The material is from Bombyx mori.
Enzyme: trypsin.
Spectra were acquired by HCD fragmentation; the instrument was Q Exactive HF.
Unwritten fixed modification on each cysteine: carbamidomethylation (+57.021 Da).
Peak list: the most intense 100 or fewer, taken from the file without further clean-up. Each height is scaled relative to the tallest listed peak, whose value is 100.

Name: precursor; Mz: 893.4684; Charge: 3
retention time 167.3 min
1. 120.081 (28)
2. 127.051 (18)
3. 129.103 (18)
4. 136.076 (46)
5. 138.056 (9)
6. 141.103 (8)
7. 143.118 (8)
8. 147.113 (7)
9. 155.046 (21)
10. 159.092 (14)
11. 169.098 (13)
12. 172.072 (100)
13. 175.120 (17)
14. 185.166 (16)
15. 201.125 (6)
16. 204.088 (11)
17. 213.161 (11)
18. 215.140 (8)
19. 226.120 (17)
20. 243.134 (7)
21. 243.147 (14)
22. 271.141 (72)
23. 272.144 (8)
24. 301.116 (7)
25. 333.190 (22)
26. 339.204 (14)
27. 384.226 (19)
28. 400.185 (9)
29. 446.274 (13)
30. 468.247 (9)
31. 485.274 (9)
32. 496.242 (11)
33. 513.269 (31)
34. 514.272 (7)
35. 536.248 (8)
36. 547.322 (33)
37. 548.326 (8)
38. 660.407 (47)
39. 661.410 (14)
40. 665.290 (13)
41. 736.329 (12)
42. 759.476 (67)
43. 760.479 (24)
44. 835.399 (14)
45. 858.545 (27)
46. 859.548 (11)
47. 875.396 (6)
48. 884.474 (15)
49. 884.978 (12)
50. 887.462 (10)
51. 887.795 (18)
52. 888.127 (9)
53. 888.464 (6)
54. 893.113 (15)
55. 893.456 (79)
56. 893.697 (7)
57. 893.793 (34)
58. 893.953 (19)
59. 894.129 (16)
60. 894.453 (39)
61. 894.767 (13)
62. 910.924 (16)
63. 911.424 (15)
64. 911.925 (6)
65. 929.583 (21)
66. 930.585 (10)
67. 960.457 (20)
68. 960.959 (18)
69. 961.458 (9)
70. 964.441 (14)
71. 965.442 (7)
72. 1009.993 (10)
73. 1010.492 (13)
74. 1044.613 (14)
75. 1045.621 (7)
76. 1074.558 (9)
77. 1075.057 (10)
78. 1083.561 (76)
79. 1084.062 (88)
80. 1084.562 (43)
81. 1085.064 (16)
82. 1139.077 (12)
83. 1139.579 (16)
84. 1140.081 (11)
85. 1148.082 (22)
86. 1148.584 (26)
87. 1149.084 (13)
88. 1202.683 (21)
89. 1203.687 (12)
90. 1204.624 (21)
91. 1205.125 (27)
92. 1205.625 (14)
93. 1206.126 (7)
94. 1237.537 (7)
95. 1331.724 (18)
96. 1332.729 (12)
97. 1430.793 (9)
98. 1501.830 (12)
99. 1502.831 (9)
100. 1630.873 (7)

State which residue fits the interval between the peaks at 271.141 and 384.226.
Gap: 113.085 | Match: leucine or isoleucine (L/I) | Residue mass: 113.084

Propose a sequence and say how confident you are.
GNVLEPDSVHEAVEGTDAVVITLGTR
Confidence: almost certain

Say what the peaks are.
- 175.120: y1+
- 333.190: y3+
- 446.274: y4+
- 547.322: y5+
- 660.407: y6+
- 759.476: y7+
- 858.545: y8+
- 929.583: y9+
- 1044.613: y10+
- 1202.683: y12+
- 1331.724: y13+
- 1430.793: y14+
- 1501.830: y15+
- 1630.873: y16+
- 884.474: y17++
- 1083.561: y21++
- 1148.082: y22++
- 1204.624: y23++
- 172.072: b2+
- 271.141: b3+
- 384.226: b4+
- 513.269: b5+
- 910.924: b18++
- 960.457: b19++
- 1009.993: b20++
- 1074.558: y21-H2O++
- 1139.077: y22-H2O++
- 155.046: b2-NH3+
- 496.242: b5-NH3+
- 243.147: a3+
- 485.274: a5+
- 887.462: p-H2O+++
- 185.166: int(VL-CO)
- 213.161: int(VL)
- 215.140: int(IT)
- 243.134: int(LE)
- 536.248: int(PDSVH)
- 665.290: int(PDSVHE)
- 272.144: b3+ isotope
- 514.272: b5+ isotope
- 548.326: y5+ isotope
- 661.410: y6+ isotope
- 760.479: y7+ isotope
- 859.548: y8+ isotope
- 884.978: y17++ isotope
- 887.795: p-H2O+++ isotope
- 888.127: p-H2O+++ 2nd isotope
- 888.464: p-H2O+++ 3rd isotope
- 911.424: b18++ isotope
- 911.925: b18++ 2nd isotope
- 930.585: y9+ isotope
- 960.959: b19++ isotope
- 961.458: b19++ 2nd isotope
- 1010.492: b20++ isotope
- 1045.621: y10+ isotope
- 1075.057: y21-H2O++ isotope
- 1084.062: y21++ isotope
- 1084.562: y21++ 2nd isotope
- 1085.064: y21++ 3rd isotope
- 1139.579: y22-H2O++ isotope
- 1140.081: y22-H2O++ 2nd isotope
- 1148.584: y22++ isotope
- 1149.084: y22++ 2nd isotope
- 1203.687: y12+ isotope
- 1205.125: y23++ isotope
- 1205.625: y23++ 2nd isotope
- 1206.126: y23++ 3rd isotope
- 1332.729: y13+ isotope
- 1502.831: y15+ isotope

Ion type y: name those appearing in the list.
y1, y3, y4, y5, y6, y7, y8, y9, y10, y12, y13, y14, y15, y16, y17, y21, y22 and y23.

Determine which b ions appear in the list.
b2, b3, b4, b5, b18, b19 and b20.